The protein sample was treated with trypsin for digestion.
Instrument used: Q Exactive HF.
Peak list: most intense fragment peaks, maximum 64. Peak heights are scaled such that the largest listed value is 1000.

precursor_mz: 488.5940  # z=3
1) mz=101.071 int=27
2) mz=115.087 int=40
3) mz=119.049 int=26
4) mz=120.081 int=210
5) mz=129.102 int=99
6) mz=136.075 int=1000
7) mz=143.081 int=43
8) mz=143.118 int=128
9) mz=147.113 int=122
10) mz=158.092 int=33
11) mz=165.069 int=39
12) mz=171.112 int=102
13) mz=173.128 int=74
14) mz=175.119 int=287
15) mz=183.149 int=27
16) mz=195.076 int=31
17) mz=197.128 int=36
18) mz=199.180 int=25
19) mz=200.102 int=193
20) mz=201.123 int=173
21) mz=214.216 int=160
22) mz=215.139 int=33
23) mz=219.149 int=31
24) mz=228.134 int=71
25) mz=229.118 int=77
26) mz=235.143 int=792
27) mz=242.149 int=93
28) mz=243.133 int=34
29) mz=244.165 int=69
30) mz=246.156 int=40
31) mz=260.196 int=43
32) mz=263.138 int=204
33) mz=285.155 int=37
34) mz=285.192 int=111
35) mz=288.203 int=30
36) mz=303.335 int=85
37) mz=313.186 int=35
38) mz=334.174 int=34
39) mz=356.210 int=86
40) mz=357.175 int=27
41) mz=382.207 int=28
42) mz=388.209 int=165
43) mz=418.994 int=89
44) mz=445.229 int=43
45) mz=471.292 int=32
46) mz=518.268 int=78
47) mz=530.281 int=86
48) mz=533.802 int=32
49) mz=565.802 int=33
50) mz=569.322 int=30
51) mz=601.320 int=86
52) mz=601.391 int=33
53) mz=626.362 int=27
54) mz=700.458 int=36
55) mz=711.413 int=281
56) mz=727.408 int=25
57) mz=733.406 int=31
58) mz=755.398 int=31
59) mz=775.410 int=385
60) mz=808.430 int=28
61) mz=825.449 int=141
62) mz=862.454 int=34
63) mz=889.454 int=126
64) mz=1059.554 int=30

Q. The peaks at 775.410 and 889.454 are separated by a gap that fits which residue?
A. The gap equals 114.044 and corresponds to asparagine (N), which has a residue mass of 114.043.

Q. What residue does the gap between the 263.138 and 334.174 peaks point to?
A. Gap 71.036: alanine (A), residue mass 71.037.

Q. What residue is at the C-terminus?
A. Residue: arginine (R).

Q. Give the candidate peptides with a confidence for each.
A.
* YVAAGLNPM(ox)DLKR - firm, 99%

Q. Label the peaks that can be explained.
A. 175.119 y1, 775.410 y6, 388.209 y6(2+), 889.454 y7, 445.229 y7(2+), 1059.554 y9, 530.281 y9(2+), 565.802 y10(2+), 601.320 y11(2+), 263.138 b2, 334.174 b3, 158.092 y1-NH3, 711.413 y6-CH4SO, 356.210 y6-CH4SO(2+), 825.449 y7-CH4SO, 533.802 y10-CH4SO(2+), 569.322 y11-CH4SO(2+), 235.143 a2, 115.087 int. AA-CO, 143.081 int. AA, 143.118 int. VA-CO, 171.112 int. VA, 200.102 int. AAG, 201.123 int. DL-CO, 228.134 int. LN, 229.118 int. DL, 242.149 int. VAA, 285.155 int. GLN, 313.186 int. AAGL, 382.207 int. GLNP, 136.075 imm(Y)

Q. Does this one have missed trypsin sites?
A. 1: after K12.